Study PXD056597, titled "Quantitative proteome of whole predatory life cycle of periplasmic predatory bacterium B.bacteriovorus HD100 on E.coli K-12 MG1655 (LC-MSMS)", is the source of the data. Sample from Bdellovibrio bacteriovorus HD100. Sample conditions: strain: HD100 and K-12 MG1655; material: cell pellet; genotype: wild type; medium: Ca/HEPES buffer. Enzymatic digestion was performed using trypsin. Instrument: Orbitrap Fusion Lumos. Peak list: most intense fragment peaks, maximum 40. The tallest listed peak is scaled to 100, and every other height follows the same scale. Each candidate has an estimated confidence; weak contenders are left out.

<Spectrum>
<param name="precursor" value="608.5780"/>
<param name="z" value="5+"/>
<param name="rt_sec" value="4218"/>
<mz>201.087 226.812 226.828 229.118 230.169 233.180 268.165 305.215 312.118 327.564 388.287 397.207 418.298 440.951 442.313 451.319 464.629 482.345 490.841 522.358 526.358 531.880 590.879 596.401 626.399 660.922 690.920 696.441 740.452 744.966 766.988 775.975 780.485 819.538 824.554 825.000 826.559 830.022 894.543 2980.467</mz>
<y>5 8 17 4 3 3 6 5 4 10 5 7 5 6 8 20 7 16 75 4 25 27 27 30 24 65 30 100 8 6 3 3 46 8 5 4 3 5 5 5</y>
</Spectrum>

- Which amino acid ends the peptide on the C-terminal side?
  Lysine, written K.

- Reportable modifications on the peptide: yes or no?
  Yes, the peptide carries a TMTpro tag on the N-terminus, a TMTpro tag on K2, a TMTpro tag on K16 and a TMTpro tag on K17.

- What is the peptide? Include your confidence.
  (+304.21)-LK(+304.21)LVEEAPAVEAEAPK(+304.21)K(+304.21)
Confidence: confident
Also possible: none close

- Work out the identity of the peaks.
  y1 (451.319); y2++ (442.313); y3++ (490.841); y3+++ (327.564); y4++ (526.358); y5++ (590.879); y6++ (626.399); y7++ (690.920); y8++ (740.452); y9++ (775.975); b1 (418.298); b3++ (482.345); b4++ (531.880); b5++ (596.401); b6++ (660.922); b7++ (696.441); b8++ (744.966); b9++ (780.485); b10++ (830.022); b11++ (894.543); int. EA (201.087); int. VE (229.118); int. PAV (268.165); int. PAVE (397.207); tag ion (305.215)

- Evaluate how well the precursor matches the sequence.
  The deviation from the calculated m/z of 608.5779 is +0.1 ppm.

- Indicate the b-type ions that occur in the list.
  b1, b3, b4, b5, b6, b7, b8, b9, b10 and b11.

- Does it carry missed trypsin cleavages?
  Missed cleavage count: 2; located after K2 and K16.